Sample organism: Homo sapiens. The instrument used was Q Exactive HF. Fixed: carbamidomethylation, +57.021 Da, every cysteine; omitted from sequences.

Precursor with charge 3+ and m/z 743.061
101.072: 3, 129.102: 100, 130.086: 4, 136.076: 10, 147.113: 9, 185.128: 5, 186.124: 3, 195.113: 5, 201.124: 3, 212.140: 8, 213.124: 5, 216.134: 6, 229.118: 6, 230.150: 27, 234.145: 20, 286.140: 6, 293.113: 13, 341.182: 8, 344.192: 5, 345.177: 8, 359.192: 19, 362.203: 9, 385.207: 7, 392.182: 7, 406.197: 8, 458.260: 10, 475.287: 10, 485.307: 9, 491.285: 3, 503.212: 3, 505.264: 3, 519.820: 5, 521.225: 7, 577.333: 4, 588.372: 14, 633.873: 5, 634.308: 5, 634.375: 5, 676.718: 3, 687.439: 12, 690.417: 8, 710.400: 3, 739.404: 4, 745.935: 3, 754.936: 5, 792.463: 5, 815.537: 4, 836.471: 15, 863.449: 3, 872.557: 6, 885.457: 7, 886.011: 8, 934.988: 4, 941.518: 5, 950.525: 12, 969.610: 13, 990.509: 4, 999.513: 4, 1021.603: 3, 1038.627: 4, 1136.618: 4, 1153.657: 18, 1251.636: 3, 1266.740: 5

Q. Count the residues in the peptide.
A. The peptide has 19 residues.

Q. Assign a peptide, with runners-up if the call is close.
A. TKEVYELLDS(ph)PGKVLLQSK
Reliability: 0.99
Runners-up: none

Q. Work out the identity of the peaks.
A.
- 101.072: Imm-Q
- 129.102: y1-H2O
- 130.086: y1-NH3
- 136.076: Imm-Y
- 147.113: y1
- 186.124: int. GK
- 201.124: int. EV-CO
- 212.140: b2-H2O
- 213.124: b2-NH3
- 216.134: y2-H2O
- 229.118: int. EV
- 230.150: b2
- 234.145: y2
- 293.113: int. YE
- 341.182: b3-H2O
- 344.192: y3-H2O
- 345.177: y3-NH3
- 359.192: b3
- 362.203: y3
- 392.182: int. EVY
- 406.197: int. YEL
- 458.260: b4
- 475.287: y4
- 485.307: y9^2
- 505.264: int. VYEL
- 519.820: y10-H3PO4^2
- 521.225: int. EVYE
- 577.333: y11-H3PO4^2
- 588.372: y5
- 633.873: y12-H3PO4^2
- 634.375: y12-H3PO4^2+i
- 687.439: y6
- 690.417: y13-H3PO4^2
- 710.400: prec-H3PO4^3
- 739.404: y13^2
- 754.936: y14-H3PO4^2
- 815.537: y7
- 836.471: y15-H3PO4^2
- 863.449: b7
- 872.557: y8
- 885.457: y15^2
- 886.011: y16-H3PO4^2
- 934.988: y16^2
- 950.525: y17-H3PO4^2
- 969.610: y9
- 990.509: y17-H2O^2
- 999.513: y17^2
- 1038.627: y10-H3PO4
- 1153.657: y11-H3PO4
- 1251.636: y11
- 1266.740: y12-H3PO4

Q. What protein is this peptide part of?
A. Bifunctional phosphoribosylaminoimidazole carboxylase/phosphoribosylaminoimidazole succinocarboxamide synthetase (PAICS, P22234), residues 18 to 36.

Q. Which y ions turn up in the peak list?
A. y1, y2, y3, y4, y5, y6, y7, y8, y9, y11, y13, y15, y16 and y17.

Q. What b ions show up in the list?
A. b2, b3, b4 and b7.